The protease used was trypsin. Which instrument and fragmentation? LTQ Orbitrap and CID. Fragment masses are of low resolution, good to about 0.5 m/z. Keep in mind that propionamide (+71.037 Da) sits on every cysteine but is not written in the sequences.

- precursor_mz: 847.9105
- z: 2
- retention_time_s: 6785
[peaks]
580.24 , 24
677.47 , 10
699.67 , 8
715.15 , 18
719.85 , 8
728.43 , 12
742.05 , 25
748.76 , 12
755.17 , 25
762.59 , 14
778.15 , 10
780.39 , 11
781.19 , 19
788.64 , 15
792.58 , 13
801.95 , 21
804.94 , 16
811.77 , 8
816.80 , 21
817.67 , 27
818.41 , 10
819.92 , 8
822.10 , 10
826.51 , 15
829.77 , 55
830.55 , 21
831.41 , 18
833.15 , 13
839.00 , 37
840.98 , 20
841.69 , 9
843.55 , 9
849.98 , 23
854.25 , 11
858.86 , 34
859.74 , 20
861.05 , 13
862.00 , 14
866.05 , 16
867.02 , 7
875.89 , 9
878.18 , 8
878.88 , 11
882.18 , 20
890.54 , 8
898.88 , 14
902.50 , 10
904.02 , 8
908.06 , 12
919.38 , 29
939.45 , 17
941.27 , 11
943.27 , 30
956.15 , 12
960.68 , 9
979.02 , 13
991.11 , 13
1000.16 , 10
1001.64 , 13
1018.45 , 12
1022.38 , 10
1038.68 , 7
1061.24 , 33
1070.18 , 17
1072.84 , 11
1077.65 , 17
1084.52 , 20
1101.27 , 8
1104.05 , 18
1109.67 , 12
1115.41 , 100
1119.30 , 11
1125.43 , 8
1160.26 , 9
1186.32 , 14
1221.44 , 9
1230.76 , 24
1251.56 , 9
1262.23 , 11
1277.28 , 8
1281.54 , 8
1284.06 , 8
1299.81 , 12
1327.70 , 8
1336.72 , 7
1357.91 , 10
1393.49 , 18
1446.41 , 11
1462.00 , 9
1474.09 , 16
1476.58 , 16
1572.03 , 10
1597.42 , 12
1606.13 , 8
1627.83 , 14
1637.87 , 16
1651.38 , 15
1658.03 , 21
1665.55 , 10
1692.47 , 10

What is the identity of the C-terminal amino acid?
Residue: lysine (K).

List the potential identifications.
GMIYDPEGINMDVLK 98%

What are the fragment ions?
ion	m/z
b5	580.24
b6	677.47
prec-H2O++	839.00
y9	1018.45
y10	1115.41
b11	1221.44
y11	1230.76
b12	1336.72
y12	1393.49
y14	1637.87

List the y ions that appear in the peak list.
y9, y10, y11, y12 and y14.

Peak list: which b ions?
b5, b6, b11 and b12.

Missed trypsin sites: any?
No missed cleavages.